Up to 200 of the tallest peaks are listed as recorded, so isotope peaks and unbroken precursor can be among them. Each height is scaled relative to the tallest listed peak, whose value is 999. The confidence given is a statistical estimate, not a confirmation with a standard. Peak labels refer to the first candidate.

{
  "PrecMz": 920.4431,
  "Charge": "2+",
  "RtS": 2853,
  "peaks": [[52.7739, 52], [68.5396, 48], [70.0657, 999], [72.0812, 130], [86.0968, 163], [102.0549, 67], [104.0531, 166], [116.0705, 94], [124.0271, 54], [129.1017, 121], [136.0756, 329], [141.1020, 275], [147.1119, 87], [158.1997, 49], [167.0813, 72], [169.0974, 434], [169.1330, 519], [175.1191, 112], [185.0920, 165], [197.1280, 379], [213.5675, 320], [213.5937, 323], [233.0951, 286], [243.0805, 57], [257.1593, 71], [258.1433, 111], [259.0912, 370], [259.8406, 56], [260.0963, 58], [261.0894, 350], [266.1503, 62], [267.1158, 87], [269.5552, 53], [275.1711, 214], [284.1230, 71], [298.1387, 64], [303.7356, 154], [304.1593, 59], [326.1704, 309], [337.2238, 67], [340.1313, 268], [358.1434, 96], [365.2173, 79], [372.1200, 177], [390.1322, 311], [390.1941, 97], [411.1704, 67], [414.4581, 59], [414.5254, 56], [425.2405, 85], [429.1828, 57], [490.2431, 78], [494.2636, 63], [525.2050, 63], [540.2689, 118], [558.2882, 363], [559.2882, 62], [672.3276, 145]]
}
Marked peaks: [(147.1119, "y1"), (275.1711, "y2"), (390.1941, "y3"), (558.2882, "y5"), (672.3276, "y6"), (261.0894, "b2"), (358.1434, "b3"), (429.1828, "b4"), (129.1017, "y1-H2O"), (257.1593, "y2-H2O"), (258.1433, "y2-NH3"), (540.2689, "y5-H2O"), (243.0805, "b2-H2O"), (340.1313, "b3-H2O"), (411.1704, "b4-H2O"), (102.0549, "a1"), (233.0951, "a2"), (141.1020, "int. PA-CO"), (169.0974, "int. PA"), (169.1330, "int. PV-CO"), (197.1280, "int. PV"), (266.1503, "int. PAP"), (284.1230, "int. PAD"), (326.1704, "int. PVE"), (365.2173, "int. PAPV"), (425.2405, "int. PVEV"), (494.2636, "int. PAPVE"), (70.0657, "imm P"), (72.0812, "imm V"), (86.0968, "imm L/I"), (104.0531, "imm M"), (559.2882, "y5 iso1")]
Likeliest peptide: EMPAPVEVDSINPADQK
How sure: firm, 99%
Modifications: none; Elemental formula: C78H126N20O29S; Monoisotopic mass: 1838.8720 Da; Error: -0.2 ppm; Intensity explained: 66%; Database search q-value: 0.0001; From protein: DNA mismatch repair protein MutS (mutS, A0A3F3HDL0); Species: Fructobacillus tropaeoli

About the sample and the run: The biological source of the sample is Fructobacillus tropaeoli. Conditions of this sample: strain: CRL 2034; material: cell-free extract; medium: MRSf; time: 24 h growth; extract: size-exclusion chromatography selenium peak fraction, trypsin digest. The digestion used trypsin. The spectra come from Q Exactive HF, and fragmentation was by HCD.